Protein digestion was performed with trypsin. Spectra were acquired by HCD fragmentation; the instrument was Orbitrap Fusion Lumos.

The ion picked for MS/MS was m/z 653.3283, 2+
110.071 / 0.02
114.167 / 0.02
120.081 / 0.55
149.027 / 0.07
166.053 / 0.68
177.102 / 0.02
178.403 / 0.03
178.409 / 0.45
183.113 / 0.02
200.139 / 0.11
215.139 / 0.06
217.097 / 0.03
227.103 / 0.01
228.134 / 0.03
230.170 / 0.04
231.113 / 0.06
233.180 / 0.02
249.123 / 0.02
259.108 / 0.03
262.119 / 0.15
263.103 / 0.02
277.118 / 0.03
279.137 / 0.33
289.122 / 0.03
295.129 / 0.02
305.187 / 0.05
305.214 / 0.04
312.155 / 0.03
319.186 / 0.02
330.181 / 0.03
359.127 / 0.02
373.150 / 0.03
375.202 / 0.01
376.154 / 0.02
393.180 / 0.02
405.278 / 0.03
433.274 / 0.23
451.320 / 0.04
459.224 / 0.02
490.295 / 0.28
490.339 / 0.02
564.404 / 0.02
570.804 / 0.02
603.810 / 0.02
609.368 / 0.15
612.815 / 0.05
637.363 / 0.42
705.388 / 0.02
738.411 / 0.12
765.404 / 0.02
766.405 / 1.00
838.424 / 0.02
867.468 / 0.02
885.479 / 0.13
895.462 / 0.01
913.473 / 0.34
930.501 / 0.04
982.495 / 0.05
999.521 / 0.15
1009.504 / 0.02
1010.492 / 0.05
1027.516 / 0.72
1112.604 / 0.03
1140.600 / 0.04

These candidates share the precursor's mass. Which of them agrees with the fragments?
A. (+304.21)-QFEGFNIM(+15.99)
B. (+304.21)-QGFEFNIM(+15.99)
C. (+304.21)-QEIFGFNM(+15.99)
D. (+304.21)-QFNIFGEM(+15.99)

B, that is, (+304.21)-QGFEFNIM(+15.99).

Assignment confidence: secure, 99%
Ion assignments:
- 120.081: immonium F
- 166.053: y(1)
- 200.139: int NI-CO
- 215.139: y(2)-CH4SO
- 228.134: int NI
- 249.123: int FE-CO
- 259.108: int FE-H2O
- 262.119: int FN
- 277.118: int FE
- 279.137: y(2)
- 305.214: tag ion
- 375.202: int FNI
- 376.154: y(3)-NH3
- 393.180: y(3)
- 405.278: a(1)
- 433.274: b(1)
- 490.295: b(2)
- 609.368: a(3)
- 637.363: b(3)
- 738.411: a(4)
- 766.405: b(4)
- 885.479: a(5)
- 895.462: b(5)-H2O
- 913.473: b(5)
- 999.521: a(6)
- 1009.504: b(6)-H2O
- 1010.492: b(6)-NH3
- 1027.516: b(6)
- 1112.604: a(7)
- 1140.600: b(7)